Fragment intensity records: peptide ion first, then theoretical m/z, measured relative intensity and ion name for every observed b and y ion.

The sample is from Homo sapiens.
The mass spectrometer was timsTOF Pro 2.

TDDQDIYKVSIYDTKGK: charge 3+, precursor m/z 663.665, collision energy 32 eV
217.082:19% = b2
332.109:33% = b3
332.229:28% = y3
433.277:32% = y4
460.167:8% = b4
490.222:26% = b8 2+
539.756:31% = b9 2+
548.304:66% = y5
569.827:56% = y10 2+
575.194:41% = b5
583.272:35% = b10 2+
651.359:41% = y11 2+
688.278:17% = b6
707.901:26% = y12 2+
711.367:60% = y6
765.414:30% = y13 2+
824.451:39% = y7
829.443:60% = y14 2+
851.342:6% = b7
886.957:29% = y15 2+
911.483:31% = y8
944.470:100% = y16 2+
979.437:19% = b8
1010.552:23% = y9
1165.537:19% = b10
1301.710:33% = y11

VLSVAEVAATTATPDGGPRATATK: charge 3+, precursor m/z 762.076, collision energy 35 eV
248.160:47% = y2
300.192:55% = b3
399.260:100% = b4
420.245:55% = y4
470.297:13% = b5
535.783:95% = y11 2+
599.340:65% = b6
621.826:86% = y13 2+
647.383:34% = y6
672.349:96% = y14 2+
698.408:33% = b7
722.873:86% = y15 2+
744.436:29% = y7
758.392:31% = y16 2+
769.445:72% = b8
793.910:68% = y17 2+
840.483:37% = b9
843.444:66% = y18 2+
858.479:29% = y9
907.966:73% = y19 2+
943.484:88% = y20 2+
973.506:42% = y10
993.019:38% = y21 2+
1036.535:51% = y22 2+
1070.559:50% = y11
1093.077:77% = y23 2+
1171.607:12% = y12
1242.644:39% = y13
1586.813:54% = y17

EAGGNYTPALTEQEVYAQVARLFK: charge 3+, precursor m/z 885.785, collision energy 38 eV
315.130:29% = b4
429.173:26% = b5
563.366:28% = y4
592.236:26% = b6
693.284:40% = b7
726.404:26% = y12 2+
733.472:27% = y6
790.337:23% = b8
790.925:47% = y13 2+
841.449:27% = y14 2+
897.991:33% = y15 2+
933.510:30% = y16 2+
974.458:15% = b10
982.036:100% = y17 2+
1032.560:35% = y18 2+
1095.631:21% = y9
1114.092:30% = y19 2+
1181.587:7% = b22 2+
1194.699:27% = y10
1199.624:25% = y21 2+
1228.134:34% = y22 2+

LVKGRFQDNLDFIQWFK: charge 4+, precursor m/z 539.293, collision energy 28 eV
480.261:77% = y3
529.791:92% = b9 2+
554.377:36% = b5
586.333:82% = b10 2+
608.319:48% = y4
643.846:100% = b11 2+
717.380:89% = b12 2+
721.403:65% = y5
773.922:33% = b13 2+
829.504:42% = b7
868.472:25% = y6
944.531:46% = b8

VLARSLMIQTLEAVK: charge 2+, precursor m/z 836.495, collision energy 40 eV
246.181:63% = y2
317.218:74% = y3
440.298:65% = b4
527.330:69% = b5
559.345:17% = y5
640.414:41% = b6
660.393:59% = y6
771.455:73% = b7
884.539:100% = b8
1012.597:75% = b9
1032.576:40% = y9
1113.645:57% = b10
1226.729:34% = b11
1232.692:66% = y11
1426.809:21% = b13

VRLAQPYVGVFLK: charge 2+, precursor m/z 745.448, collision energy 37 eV
407.265:100% = y3
440.298:50% = b4
506.334:28% = y4
563.355:43% = y5
568.357:45% = b5
662.424:32% = y6
825.487:23% = y7
828.473:32% = b7
922.540:43% = y8
927.541:62% = b8
984.562:31% = b9
1083.631:54% = b10
1230.699:37% = b11
1234.719:18% = y11
1343.783:28% = b12

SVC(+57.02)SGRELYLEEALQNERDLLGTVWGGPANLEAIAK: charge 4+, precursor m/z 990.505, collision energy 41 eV
331.234:47% = y3
445.213:49% = b8 2+
463.769:54% = y9 2+
492.280:42% = y10 2+
520.790:45% = y11 2+
526.745:55% = b9 2+
531.314:35% = y5
613.830:100% = y12 2+
644.398:26% = y6
647.808:43% = b11 2+
663.364:54% = y13 2+
713.888:31% = y14 2+
742.399:5% = y15 2+
747.848:52% = b13 2+
758.441:23% = y7
868.420:54% = b15 2+
926.531:81% = y9
983.552:41% = y10
991.047:36% = y19 2+
1040.573:68% = y11
1052.483:57% = b9
1125.526:49% = b19 2+
1182.068:59% = b20 2+
1226.653:38% = y12
1233.161:30% = y23 2+
1238.610:41% = b21 2+
1317.645:18% = b23 2+
1325.721:30% = y13
1333.201:40% = y25 2+
1367.179:82% = b24 2+

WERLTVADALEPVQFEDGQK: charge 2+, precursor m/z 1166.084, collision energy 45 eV
723.331:100% = y6
1047.510:31% = y9
1176.553:69% = y10
1284.658:94% = b11
1360.674:27% = y12

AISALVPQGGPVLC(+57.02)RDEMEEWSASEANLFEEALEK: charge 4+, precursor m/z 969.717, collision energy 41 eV
276.155:30% = y2
343.198:47% = b4
456.282:87% = b5
460.277:38% = y4
555.350:100% = b6
589.319:46% = y5
652.403:30% = b7
690.338:41% = y12 2+
718.362:35% = y6
780.461:12% = b8
837.483:17% = b9
862.412:38% = y15 2+
865.430:32% = y7
926.934:40% = y16 2+
947.979:40% = b18 2+
978.514:31% = y8
991.455:21% = y17 2+
1012.501:54% = b19 2+
1077.022:48% = b20 2+
1092.557:20% = y9
1121.496:26% = y19 2+
1163.594:20% = y10
1249.096:28% = b23 2+
1379.669:33% = y12
1537.738:24% = y14
1661.256:25% = y29 2+